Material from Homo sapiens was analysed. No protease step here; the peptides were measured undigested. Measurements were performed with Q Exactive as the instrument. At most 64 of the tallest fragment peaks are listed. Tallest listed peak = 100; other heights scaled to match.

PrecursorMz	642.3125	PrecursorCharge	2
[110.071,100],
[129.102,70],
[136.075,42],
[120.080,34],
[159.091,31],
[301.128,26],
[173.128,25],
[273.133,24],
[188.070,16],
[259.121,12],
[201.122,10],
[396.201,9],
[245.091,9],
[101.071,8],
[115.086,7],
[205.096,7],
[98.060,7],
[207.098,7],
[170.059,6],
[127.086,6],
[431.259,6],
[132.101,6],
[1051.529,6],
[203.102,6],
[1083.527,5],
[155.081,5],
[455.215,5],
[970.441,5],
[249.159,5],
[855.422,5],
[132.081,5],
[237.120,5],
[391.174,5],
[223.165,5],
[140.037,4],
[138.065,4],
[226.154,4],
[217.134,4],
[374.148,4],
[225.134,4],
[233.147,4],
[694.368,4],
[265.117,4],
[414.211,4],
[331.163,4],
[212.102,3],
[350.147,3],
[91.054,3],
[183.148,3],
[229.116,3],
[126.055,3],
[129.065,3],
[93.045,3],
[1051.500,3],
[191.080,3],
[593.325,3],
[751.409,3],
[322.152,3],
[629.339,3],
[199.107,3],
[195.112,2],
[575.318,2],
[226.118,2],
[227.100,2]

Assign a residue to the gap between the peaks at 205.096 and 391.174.
Taking the difference yields 186.078, in agreement with tryptophan (W), residue mass 186.079.

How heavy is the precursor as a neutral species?
Using (m/z − 1.00728) × 2, the mass is 1282.610 Da.

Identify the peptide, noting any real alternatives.
HYLSKTYWW
Posterior probability: 99%

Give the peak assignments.
110.071 immonium H, 136.075 immonium Y, 159.091 immonium W, 301.128 b2, 273.133 a2, 396.201 b3-H2O, 205.096 y1, 391.174 y2, 414.211 b3, 629.339 b5

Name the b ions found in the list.
b2, b3 and b5.